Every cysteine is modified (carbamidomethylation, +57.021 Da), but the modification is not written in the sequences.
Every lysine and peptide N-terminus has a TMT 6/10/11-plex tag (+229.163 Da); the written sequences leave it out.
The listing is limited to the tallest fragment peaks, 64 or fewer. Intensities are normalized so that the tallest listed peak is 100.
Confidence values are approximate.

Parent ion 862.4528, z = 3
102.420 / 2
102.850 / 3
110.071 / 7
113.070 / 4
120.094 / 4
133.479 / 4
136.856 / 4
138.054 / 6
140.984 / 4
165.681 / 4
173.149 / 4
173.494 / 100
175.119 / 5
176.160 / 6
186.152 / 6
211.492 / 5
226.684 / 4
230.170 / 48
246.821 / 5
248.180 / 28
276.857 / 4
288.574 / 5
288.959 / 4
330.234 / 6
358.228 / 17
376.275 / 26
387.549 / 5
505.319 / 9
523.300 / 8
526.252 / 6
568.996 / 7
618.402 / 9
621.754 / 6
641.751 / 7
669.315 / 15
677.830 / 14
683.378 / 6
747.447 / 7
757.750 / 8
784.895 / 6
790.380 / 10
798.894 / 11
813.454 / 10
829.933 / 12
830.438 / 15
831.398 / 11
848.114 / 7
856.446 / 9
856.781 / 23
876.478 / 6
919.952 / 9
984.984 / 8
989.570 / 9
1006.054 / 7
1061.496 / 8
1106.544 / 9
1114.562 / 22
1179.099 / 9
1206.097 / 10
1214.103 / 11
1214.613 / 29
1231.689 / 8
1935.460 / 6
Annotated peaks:
376.275  y1 +K
505.319  y2 +E
618.402  y3 +I
747.447  y4 +E
876.478  y5 +E
989.570  y6 +I
1231.689  y8 +LE
813.454  y11^2 +THR
1114.562  y16^2
358.228  b1 +Q
831.398  b5
1061.496  b7 +ET
677.830  b9^2 +HR
798.894  b11^2 +LE
919.952  b13^2 +IE
669.315  b9-NH3^2
790.380  b11-NH3^2
330.234  a1
856.446  precursor-H2O^3
856.781  precursor-NH3^3
110.071  imm. H
230.170  cleaved tag
Hits:
  QSQEEETHRLEIEEIEK: 99%
Elemental formula: C104[13C]8H183N27[15N]2O40; Calculated monoisotopic mass: 2584.3386 Da; Precursor error: -0.8 ppm; Matched intensity: 43%; Observed mass: 2584.337 Da

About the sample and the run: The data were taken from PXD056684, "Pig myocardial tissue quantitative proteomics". organism=Sus scrofa domesticus. Experimental condition: strain: Large White; material: myocardial tissue. The proteins underwent trypsin digestion. Instrument = Orbitrap Fusion; fragmentation = HCD.